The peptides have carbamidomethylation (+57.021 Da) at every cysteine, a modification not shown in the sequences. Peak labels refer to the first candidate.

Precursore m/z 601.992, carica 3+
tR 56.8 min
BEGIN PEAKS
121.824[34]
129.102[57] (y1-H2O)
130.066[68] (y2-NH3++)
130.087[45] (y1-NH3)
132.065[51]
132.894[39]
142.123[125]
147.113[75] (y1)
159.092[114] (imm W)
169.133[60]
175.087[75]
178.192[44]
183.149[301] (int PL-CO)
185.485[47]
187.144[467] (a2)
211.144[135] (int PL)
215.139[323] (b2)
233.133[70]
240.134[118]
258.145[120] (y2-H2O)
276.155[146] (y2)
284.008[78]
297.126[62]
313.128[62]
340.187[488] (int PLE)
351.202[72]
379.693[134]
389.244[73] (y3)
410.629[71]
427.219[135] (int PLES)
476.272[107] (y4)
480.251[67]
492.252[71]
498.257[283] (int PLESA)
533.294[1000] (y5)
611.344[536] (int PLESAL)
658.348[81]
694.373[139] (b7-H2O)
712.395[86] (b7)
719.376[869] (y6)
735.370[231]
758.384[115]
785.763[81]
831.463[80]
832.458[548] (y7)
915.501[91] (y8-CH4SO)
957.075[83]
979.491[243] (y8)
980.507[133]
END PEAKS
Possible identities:
- ITPLESALM(ox)IWGSIEK: 0.99
PTMs: oxidation on M9 | Monoisotopic mass: 1802.9488 Da | Intensity explained: 76% | Backbone bonds with an ion: 10 of 15 | Species: Homo sapiens | Measured neutral mass: 1802.954 Da | Stretches of unproven order: I1-T2, P3-A7

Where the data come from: Sample: Homo sapiens. Protease for the digest: trypsin. Method used for fragmentation: HCD.